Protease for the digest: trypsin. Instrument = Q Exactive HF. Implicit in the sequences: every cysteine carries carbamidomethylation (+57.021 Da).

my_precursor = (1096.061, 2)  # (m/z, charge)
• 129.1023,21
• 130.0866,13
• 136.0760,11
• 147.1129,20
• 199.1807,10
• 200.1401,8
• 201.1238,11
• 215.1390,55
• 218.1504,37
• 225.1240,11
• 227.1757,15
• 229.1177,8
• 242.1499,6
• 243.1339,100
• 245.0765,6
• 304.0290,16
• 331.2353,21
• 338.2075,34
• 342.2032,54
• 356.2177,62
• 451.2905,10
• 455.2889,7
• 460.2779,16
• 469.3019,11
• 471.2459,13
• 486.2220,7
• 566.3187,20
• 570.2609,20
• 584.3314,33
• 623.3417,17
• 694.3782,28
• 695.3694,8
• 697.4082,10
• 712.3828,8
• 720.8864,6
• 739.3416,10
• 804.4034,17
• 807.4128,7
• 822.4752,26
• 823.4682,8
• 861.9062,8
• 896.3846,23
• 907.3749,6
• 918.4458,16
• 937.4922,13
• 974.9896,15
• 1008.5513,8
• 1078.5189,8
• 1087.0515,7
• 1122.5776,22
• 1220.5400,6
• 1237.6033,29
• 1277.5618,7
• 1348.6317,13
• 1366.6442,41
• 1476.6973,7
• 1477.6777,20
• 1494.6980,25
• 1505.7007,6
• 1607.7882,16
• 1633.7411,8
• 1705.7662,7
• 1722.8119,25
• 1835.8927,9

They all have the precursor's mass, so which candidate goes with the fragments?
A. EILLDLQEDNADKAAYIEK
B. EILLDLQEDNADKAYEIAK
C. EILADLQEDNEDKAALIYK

Option: B; peptide: EILLDLQEDNADKAYEIAK.

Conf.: 0.99
What each peak is: b2+ at 243.1339, b3+ at 356.2177, a2+ at 215.1390, LLD internal at 342.2032, y12+ at 1366.6442, y2+ at 218.1504, b3-H2O+ at 338.2075, b5+ at 584.3314, y11+ at 1237.6033, y6+ at 694.3782, y7+ at 822.4752, y15+ at 1722.8119, y13+ at 1494.6980, y10+ at 1122.5776, y1-H2O+ at 129.1023, y3+ at 331.2353, b5-H2O+ at 566.3187, y1+ at 147.1129, y13-NH3+ at 1477.6777, y14++ at 804.4034, y5+ at 623.3417, y14+ at 1607.7882, y16++ at 918.4458, y4+ at 460.2779, y17++ at 974.9896, IL internal at 227.1757, y1-NH3+ at 130.0866, y12-H2O+ at 1348.6317, y8+ at 937.4922, y2-NH3+ at 201.1238, b2-H2O+ at 225.1240, b4+ at 469.3019, imm Y at 136.0760, b4-H2O+ at 451.2905, y13-NH3++ at 739.3416, b6+ at 697.4082, IL-CO internal at 199.1807, y16+ at 1835.8927, y2-H2O+ at 200.1401, y9+ at 1008.5513, LD internal at 229.1177, y15++ at 861.9062, p-H2O++ at 1087.0515, y15-NH3+ at 1705.7662, y13-H2O+ at 1476.6973, DLQE internal at 486.2220, ILLD internal at 455.2889, ED internal at 245.0765, LQ internal at 242.1499